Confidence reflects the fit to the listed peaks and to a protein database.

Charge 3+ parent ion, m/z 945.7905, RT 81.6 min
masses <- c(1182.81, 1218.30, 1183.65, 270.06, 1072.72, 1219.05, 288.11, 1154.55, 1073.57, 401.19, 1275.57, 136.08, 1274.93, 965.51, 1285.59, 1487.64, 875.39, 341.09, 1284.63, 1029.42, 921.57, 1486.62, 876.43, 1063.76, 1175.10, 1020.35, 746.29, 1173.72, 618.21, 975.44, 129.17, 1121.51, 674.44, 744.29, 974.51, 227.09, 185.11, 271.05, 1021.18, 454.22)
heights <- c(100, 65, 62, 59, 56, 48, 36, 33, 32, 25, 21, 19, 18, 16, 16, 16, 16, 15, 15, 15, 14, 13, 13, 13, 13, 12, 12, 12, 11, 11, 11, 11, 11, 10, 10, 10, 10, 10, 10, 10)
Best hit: SSILAGYSQSNQLSDYFVEQWREK
Certainty: 0.99
Other candidates: -
PTMs: none | Elemental formula: C126H187N33O42 | Calculated monoisotopic mass: 2834.3511 Da | Bonds covered: 13 of 23 | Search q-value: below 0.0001 | Residues the ladder does not order: S1-I3, G6-Y7, Q9-S10, N11-L13, S14-D15, W21-K24
Fragment matches: 136.08 Y immonium, 270.06 b3-H2O, 288.11 b3, 401.19 b4, 454.22 b5-H2O or b9^2+, 618.21 y4, 744.29 y11^2+, 746.29 y5, 875.39 y6, 921.57 y14^2+, 974.51 y7, 1029.42 y16^2+, 1072.72 y17^2+, 1121.51 y8, 1173.72 y19-H2O^2+, 1182.81 y19^2+, 1218.30 y20^2+, 1274.93 y21^2+, 1284.63 y9, 1486.62 y11

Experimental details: Digestion: trypsin. Instrument: Orbitrap Fusion; fragmentation: HCD. Expect fragment mass errors of up to 0.5 m/z.